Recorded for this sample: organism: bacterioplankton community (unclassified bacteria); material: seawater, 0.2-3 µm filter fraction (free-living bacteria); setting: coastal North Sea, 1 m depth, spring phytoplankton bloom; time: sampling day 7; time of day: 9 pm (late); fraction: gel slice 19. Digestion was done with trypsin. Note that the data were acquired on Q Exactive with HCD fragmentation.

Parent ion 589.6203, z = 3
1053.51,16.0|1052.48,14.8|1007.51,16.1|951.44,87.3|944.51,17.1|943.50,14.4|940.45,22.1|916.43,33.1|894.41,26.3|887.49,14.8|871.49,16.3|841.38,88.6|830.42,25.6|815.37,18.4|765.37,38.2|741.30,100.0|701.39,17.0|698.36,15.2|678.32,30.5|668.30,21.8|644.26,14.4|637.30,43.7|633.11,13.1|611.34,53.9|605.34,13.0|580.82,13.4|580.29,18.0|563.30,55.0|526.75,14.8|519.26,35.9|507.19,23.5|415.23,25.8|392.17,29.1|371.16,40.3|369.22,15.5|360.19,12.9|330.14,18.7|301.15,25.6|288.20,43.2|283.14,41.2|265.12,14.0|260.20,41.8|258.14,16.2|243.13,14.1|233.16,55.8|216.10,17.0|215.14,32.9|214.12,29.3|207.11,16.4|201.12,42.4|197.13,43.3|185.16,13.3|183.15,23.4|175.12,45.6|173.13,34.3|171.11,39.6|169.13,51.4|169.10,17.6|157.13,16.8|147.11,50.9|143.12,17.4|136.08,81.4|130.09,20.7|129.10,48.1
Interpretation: VNSISDVTPIPHN[Deamidated]GC[Carbamidomethyl]R
Match confidence: almost certain
Other possibilities: none
Modified residues: deamidation on N13 and carbamidomethylation on C15
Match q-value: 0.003
Identified fragments: 175.12 (y1), 214.12 (b2), 283.14 (b3-H2O), 301.15 (b3), 371.16 (y6(2+)), 392.17 (y3), 507.19 (y4), 526.75 (y9(2+)), 644.26 (y5), 668.30 (y12-H2O(2+)), 741.30 (y6), 951.44 (y8), 1052.48 (y9)